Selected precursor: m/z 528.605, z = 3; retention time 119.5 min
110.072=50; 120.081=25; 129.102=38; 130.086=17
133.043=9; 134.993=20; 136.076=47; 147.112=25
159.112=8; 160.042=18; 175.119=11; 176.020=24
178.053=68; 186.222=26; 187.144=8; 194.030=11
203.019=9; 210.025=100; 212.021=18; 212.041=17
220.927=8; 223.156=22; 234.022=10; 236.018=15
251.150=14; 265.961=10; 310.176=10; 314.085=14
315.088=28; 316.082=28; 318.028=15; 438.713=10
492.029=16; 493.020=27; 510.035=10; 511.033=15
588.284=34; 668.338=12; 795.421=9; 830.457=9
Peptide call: HIQLC(+57.02)HSLADVYK - 0.99
Molecular formula: C70H110N20O20S | Calculated mass: 1582.7926 Da | Explained intensity: 33% | Bond coverage: 6 of 12 | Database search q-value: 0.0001 | Protein's organism: Drosophila melanogaster | Order not fixed by the main ion series: H1-I2, Q3-H6, L8-D10
Ions assigned: 110.072: imm(H), 136.076: imm(Y), 129.102: y1-18, 588.284: b10^2+, 147.112: y1, 223.156: a2, 130.086: y1-17, 251.150: b2, 310.176: y2, 438.713: b7^2+, 133.043: imm(C(cam)), 795.421: y7

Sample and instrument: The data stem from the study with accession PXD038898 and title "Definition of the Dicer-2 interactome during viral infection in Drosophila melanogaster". In terms of species, the sample is from Drosophila melanogaster. Conditions of this sample: material: whole adult flies; extract: anti-GFP immunoprecipitate. enzyme=trypsin. Spectra from Q Exactive.